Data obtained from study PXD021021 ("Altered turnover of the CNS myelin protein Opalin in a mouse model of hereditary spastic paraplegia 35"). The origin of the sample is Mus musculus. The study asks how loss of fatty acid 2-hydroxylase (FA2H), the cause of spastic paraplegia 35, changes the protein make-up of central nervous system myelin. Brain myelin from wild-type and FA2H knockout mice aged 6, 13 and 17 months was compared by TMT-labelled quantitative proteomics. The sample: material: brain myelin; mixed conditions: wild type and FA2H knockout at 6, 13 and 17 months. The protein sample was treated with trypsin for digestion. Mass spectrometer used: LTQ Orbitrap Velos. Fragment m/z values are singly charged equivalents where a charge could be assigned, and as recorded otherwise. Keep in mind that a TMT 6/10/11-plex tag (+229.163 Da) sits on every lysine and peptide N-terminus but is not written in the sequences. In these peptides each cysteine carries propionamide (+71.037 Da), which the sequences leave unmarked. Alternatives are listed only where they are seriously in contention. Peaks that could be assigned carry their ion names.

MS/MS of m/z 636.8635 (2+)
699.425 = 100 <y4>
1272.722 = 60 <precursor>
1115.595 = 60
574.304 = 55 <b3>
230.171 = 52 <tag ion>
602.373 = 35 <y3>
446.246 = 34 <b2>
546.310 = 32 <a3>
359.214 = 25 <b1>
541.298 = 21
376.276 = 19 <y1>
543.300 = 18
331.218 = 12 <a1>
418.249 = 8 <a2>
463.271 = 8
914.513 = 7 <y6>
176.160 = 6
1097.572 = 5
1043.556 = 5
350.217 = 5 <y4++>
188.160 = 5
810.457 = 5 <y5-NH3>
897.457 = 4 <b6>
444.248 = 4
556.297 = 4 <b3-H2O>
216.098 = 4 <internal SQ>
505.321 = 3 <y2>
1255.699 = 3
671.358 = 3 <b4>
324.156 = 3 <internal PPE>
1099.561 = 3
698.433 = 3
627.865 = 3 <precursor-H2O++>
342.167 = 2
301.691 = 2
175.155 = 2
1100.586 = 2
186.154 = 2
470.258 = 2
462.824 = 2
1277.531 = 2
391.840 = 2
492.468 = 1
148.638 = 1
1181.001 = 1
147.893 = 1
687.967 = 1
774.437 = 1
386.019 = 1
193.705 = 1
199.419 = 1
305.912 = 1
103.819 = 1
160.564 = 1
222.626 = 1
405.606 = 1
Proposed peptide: ESQPPEK (99%)
Modified residues: only the fixed ones
Calculated monoisotopic mass: 1271.7127 Da
Error: -0.2 ppm
Explained intensity: 73%
Cleavages seen: 6 of 6
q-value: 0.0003
Organism: Mus musculus
Order not shown by the fragments: none